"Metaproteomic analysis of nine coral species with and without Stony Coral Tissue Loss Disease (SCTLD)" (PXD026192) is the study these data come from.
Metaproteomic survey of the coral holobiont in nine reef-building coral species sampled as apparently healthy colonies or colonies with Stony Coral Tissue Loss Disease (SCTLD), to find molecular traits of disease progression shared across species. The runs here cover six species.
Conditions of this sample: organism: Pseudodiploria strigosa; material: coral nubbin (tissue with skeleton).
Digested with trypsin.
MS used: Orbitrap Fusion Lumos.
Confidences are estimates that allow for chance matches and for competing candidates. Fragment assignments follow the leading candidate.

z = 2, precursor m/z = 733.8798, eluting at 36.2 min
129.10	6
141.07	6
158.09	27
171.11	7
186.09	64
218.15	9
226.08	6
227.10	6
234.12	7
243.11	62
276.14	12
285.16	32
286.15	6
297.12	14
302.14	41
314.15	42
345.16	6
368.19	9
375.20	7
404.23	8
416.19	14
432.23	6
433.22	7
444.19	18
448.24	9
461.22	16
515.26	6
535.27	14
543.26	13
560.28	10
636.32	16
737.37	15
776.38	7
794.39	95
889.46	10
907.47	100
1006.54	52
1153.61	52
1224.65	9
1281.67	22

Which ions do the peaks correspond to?
  218.15 y2
  448.24 y4
  535.27 y5
  636.32 y6
  737.37 y7
  794.39 y8
  907.47 y9
  1006.54 y10
  1153.61 y11
  1224.65 y12
  1281.67 y13
  186.09 b2
  243.11 b3
  314.15 b4
  461.22 b5
  560.28 b6
  129.10 y1-H2O
  776.38 y8-H2O
  889.46 y9-H2O
  226.08 b3-NH3
  297.12 b4-NH3
  444.19 b5-NH3
  543.26 b6-NH3
  158.09 a2
  286.15 a4
  433.22 a5
  171.11 int(IG)
  276.14 int(GAF)
  302.14 int(TEA)
  375.20 int(GAFV)

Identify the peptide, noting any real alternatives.
NAGAFVIGTTSTEAK, very strong